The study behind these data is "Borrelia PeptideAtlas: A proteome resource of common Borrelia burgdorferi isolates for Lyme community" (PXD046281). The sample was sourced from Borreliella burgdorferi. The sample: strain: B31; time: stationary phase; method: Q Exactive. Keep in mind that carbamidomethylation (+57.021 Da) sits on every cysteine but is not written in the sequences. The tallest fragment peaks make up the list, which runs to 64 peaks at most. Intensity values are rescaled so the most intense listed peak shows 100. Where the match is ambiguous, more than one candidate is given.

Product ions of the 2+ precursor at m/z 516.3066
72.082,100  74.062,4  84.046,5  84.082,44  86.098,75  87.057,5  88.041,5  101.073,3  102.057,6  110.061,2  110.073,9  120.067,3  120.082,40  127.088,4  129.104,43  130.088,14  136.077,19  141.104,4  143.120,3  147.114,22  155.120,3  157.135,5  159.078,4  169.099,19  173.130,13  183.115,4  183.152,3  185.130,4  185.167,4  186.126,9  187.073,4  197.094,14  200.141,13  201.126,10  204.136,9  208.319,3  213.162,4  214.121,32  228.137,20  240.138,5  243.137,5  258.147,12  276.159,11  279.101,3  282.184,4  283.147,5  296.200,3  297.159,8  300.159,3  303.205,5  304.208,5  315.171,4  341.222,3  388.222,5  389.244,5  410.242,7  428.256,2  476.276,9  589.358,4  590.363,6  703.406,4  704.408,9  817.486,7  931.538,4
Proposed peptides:
1. KAN[+0.9840]KLESIK | probable, 95%
PTMs: deamidation on N3; Elemental formula: C45H82N12O15; Calculated monoisotopic mass: 1030.6023 Da; Mass error: -3.5 ppm; Backbone bonds with an ion: 5 of 8; Neutral mass: 1030.599 Da; Residues whose order the peaks leave open: K1-A2, E6-I8
Peak identities:
86.098,imm L/I
84.082,imm K-NH3
129.104,y1-H2O+
147.114,y1+
130.088,y1-NH3+
200.141,b2+
476.276,y4+
297.159,b3-H2O+
102.057,imm E
84.046,imm E-H2O
183.115,b2-NH3+
315.171,b3+
589.358,y5+
428.256,int. AN[+0.9840]KL